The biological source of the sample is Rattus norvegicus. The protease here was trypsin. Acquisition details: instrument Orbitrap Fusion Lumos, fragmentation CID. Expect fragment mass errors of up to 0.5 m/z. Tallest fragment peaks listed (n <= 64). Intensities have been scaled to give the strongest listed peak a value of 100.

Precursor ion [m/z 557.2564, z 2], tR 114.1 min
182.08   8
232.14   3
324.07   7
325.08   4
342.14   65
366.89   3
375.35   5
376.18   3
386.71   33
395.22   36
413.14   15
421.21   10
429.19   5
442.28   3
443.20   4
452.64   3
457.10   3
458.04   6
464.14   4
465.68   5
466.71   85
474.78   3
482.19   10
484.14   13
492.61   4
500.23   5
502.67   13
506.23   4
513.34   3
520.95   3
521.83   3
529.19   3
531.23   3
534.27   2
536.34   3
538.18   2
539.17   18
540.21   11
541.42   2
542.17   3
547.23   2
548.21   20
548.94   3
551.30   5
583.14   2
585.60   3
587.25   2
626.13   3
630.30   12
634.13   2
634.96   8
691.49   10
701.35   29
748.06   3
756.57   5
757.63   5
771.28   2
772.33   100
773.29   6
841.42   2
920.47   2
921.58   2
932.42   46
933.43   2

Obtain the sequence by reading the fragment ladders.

With a charge of 2+, the precursor at m/z 557.2564 amounts to 1112.498 Da as a neutral molecule.

y-ion series, C-terminus onward, starting at 19.018 (water plus a proton):
y1 182.08: +163.06 = Y
y2 342.14: +160.06 = C(+57.02)
y3 413.14: +71.00 = A
y4 484.14: +71.00 = A
y5 583.14: +99.00 = V
Difference between MH+ and the last y ion: 530.37 = possibly D + W, after taking off the terminal +229.16

b series, read from the N-terminus, starting from a proton (1.007):
b ion 531.23: +530.22 = possibly D + W, after taking off the terminal +229.16
b ion 630.30: +99.07 = V
b ion 701.35: +71.05 = A
b ion 772.33: +70.98 = A
b ion 932.42: +160.09 = C(+57.02)
End of the b ladder to MH+ - H2O: 163.07 = Y

Combined: <530.22>VAAC[Carbamidomethyl]Y. These steps give only the mass of each gap.

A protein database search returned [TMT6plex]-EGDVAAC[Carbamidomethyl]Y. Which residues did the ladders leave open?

530.22: [TMT6plex]-EGD, 530.254 by calculation
The peptide's calculated mass is 1112.501 Da.

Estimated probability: 0.99
Annotated peaks: y1 (182.08), y2-18 (324.07), y2 (342.14), y3-18 (395.22), y3 (413.14), y4 (484.14), b3-18 (513.34), b3 (531.23), parent-18^2 (548.21), y5 (583.14), b4 (630.30), b5 (701.35), b6 (772.33), b6 iso1 (773.29), b7 (932.42), b7 iso1 (933.43)